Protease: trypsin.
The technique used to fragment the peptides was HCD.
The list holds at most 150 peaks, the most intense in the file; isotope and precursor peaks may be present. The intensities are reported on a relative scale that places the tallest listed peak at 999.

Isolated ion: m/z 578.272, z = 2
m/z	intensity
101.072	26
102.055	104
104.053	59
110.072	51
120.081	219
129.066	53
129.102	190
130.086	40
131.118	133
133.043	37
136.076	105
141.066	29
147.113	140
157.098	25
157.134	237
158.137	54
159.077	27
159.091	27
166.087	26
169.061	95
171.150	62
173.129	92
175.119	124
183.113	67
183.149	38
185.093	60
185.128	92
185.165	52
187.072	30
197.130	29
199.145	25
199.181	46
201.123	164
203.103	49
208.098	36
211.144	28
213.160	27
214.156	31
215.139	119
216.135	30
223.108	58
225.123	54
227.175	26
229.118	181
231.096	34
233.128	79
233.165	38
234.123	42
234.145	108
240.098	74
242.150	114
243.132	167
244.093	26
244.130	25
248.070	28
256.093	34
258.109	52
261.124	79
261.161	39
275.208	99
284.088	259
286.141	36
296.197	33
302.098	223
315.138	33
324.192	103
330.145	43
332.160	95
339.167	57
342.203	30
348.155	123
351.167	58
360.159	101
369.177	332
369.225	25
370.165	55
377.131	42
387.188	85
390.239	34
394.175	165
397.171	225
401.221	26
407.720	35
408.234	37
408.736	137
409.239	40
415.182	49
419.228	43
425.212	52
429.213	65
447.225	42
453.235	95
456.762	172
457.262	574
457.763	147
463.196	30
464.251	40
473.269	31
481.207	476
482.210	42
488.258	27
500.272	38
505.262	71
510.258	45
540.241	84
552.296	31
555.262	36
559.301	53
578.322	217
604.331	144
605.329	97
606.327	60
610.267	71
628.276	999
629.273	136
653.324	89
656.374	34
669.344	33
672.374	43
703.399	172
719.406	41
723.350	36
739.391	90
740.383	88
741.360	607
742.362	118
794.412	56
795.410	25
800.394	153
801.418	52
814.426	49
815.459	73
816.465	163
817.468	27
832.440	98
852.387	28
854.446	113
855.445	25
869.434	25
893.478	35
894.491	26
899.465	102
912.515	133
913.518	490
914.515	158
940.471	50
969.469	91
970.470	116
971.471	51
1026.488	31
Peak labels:
ion	m/z
y1 +K	147.113
y2 +S	234.145
y3 +C[Carbamidomethyl]	394.175
y4 +S	481.207
y5 +F	628.276
y6 +L	741.360
y7 +L	854.446
y8 +D	969.469
y9 +G	1026.488
b2 +EG	187.072
b3 +D	302.098
b4 +L	415.182
y1-H2O	129.102
y1-NH3	130.086
y2-H2O	216.135
y4-H2O	463.196
y5-H2O	610.267
y6-H2O	723.350
b2-H2O	169.061
b3-H2O	284.088
b4-H2O	397.171
b5-H2O	510.258
a1	102.055
a2	159.077
a4	387.188
int(GDL)	286.141
int(DLL)	342.203
imm F	120.081
imm C(cam)	133.043
y4 13C	482.210
y5 13C	629.273
y6 13C	742.362
y7 13C	855.445
Candidates, best first: {"EGDLLFSC[Carbamidomethyl]SK": 0.99}
Modified residues: carbamidomethylation on C8 | Chemical formula: C49H78N12O18S | Theoretical neutral mass: 1154.5278 Da | Bond coverage: 9 of 9 | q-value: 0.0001 | Measured neutral mass: 1154.529 Da | Stretches of unproven order: none